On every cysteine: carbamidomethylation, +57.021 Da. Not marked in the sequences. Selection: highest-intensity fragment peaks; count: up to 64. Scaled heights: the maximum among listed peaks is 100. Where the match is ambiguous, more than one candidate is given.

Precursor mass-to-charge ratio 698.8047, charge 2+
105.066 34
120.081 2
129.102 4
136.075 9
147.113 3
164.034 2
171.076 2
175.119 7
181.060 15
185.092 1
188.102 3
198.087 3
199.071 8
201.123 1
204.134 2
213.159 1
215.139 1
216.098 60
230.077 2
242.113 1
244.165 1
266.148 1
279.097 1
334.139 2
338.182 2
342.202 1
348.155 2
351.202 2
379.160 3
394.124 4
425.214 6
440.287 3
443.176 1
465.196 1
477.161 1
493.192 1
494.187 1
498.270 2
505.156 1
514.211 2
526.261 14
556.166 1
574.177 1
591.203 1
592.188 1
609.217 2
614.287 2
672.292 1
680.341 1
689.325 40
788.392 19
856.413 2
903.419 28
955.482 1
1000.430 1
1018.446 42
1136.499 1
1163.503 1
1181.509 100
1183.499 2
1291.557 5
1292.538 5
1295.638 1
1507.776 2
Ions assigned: 175.119 [y1] | 338.182 [y2] | 425.214 [y3] | 526.261 [y4] | 689.325 [y5] | 788.392 [y6] | 903.419 [y7] | 1018.446 [y8] | 1181.509 [y9] | 216.098 [b2] | 379.160 [b3] | 494.187 [b4] | 609.217 [b5] | 672.292 [y5-NH3] | 1000.430 [y8-H2O] | 1163.503 [y9-H2O] | 1291.557 [y10-H2O] | 1292.538 [y10-NH3] | 198.087 [b2-H2O] | 199.071 [b2-NH3] | 477.161 [b4-NH3] | 591.203 [b5-H2O] | 592.188 [b5-NH3] | 188.102 [a2] | 279.097 [YD internal] | 394.124 [YDD internal] | 493.192 [YDDV internal] | 136.075 [immonium Y]
Likeliest peptide: SQYDDVYTSYR
Confidence: 99%
Mods: none
Calculated monoisotopic mass: 1395.5943 Da
Precursor error: +0.4 ppm
Neutral mass: 1395.595 Da
Residues the ladder does not order: S1-Q2

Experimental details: This one is from Nicotiana benthamiana. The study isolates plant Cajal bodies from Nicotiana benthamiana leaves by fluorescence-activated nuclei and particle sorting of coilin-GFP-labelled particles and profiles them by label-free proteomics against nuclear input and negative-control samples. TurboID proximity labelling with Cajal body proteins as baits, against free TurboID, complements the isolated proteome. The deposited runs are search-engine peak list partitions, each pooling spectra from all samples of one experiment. Protein cleavage by trypsin. The software merged each recognised isotope cluster into one peak at charge 1.